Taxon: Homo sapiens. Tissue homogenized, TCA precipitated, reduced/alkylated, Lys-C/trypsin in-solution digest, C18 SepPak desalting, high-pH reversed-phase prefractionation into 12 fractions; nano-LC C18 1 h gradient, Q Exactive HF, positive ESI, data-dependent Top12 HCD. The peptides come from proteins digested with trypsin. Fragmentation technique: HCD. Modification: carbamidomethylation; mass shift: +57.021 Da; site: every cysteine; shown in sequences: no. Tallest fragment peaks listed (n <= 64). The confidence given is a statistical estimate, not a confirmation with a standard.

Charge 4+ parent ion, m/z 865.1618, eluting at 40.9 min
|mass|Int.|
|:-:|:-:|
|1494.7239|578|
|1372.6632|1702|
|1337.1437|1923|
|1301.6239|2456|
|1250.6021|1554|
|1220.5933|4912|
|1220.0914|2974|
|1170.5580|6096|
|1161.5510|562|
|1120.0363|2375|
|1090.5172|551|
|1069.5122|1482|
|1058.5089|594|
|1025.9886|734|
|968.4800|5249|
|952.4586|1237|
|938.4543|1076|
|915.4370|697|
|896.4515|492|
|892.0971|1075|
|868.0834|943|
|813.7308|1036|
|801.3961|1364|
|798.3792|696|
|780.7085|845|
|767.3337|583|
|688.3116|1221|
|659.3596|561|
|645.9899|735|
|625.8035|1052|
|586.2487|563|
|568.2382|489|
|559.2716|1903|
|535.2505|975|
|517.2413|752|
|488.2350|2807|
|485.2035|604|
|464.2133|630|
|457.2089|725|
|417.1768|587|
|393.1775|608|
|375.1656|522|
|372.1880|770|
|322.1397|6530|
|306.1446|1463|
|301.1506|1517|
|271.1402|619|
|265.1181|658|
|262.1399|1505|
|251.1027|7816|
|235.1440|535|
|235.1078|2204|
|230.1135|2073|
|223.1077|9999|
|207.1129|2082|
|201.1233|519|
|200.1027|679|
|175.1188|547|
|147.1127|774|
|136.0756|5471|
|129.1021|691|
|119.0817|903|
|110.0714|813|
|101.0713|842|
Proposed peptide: SYAYTQAAYVTTSDPTRSPFPSQHLEAPEDK (confidence 99%)
Mass error: +2.1 ppm
Protein: Dystrophin (DMD, P11532)
Position in protein: 298-328
Protein's organism: Homo sapiens
Neutral mass: 3456.618 Da
Order not shown by the fragments: S1-Y2, P15-S18, P19-F20, P21-Q23, P28-E29
Fragment annotation:
y1+ +K	147.1127
y2+ +D	262.1399
y4+ +PE	488.2350
y5+ +A	559.2716
y6+ +E	688.3116
y7+ +L	801.3961
y8+ +H	938.4543
y11+ +PSQ	1250.6021
y11++	625.8035
y13+ +PF	1494.7239
y17++	968.4800
y17+++	645.9899
y18++ +D	1025.9886
y19++ +S	1069.5122
y20++ +T	1120.0363
y21++ +T	1170.5580
y21+++	780.7085
y22++ +V	1220.0914
y22+++	813.7308
y23++ +Y	1301.6239
y23+++	868.0834
y24++ +A	1337.1437
y25++ +A	1372.6632
y25+++	915.4370
b2+ +SY	251.1027
b3+ +A	322.1397
b4+ +Y	485.2035
b5+ +T	586.2487
y1-H2O+	129.1021
y21-H2O++	1161.5510
b5-H2O+	568.2382
b7-H2O+	767.3337
a2+	223.1077
a4+	457.2089
internal QA	200.1027
internal VT	201.1233
internal YA-CO	207.1129
internal TQ	230.1135
internal YA	235.1078
internal YT	265.1181
internal QAA	271.1402
internal TQA	301.1506
internal AAY	306.1446
internal TQAA	372.1880
internal YTQ-H2O	375.1656
internal YTQ	393.1775
internal AYTQ	464.2133
imm Q	101.0713
imm H	110.0714
imm Y	136.0756
y22++ iso1	1220.5933